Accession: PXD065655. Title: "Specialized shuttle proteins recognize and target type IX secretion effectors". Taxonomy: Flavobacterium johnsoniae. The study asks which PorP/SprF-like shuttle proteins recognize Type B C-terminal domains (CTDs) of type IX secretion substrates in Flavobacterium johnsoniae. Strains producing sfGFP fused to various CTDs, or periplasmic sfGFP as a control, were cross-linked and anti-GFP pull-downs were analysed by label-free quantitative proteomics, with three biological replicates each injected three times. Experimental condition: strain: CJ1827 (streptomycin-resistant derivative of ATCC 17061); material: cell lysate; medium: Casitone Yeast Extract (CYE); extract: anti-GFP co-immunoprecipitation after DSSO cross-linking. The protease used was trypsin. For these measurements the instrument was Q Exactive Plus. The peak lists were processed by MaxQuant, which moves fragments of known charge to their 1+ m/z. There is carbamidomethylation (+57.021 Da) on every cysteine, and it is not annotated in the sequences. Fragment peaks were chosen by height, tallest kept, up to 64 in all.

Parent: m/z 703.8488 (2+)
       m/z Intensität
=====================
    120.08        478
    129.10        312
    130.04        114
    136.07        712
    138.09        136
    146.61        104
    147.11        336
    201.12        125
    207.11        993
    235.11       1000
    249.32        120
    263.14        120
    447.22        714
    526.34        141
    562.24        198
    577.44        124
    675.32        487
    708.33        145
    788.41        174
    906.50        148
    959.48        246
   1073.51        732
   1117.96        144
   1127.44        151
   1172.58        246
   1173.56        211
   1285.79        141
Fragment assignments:
y1	147.11
y4	447.22
y5	562.24
y6	675.32
y7	788.41
y9	959.48
y10	1073.51
y11	1172.58
b2	235.11
y1-18	129.10
a2	207.11
int(YV)	263.14
imm. Y	136.07
Call: AYVNGNIIDGNEK (99%)
PTMs: none
Explained intensity: 73%
Backbone bonds with an ion: 8 of 12
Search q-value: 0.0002
Organism: Flavobacterium johnsoniae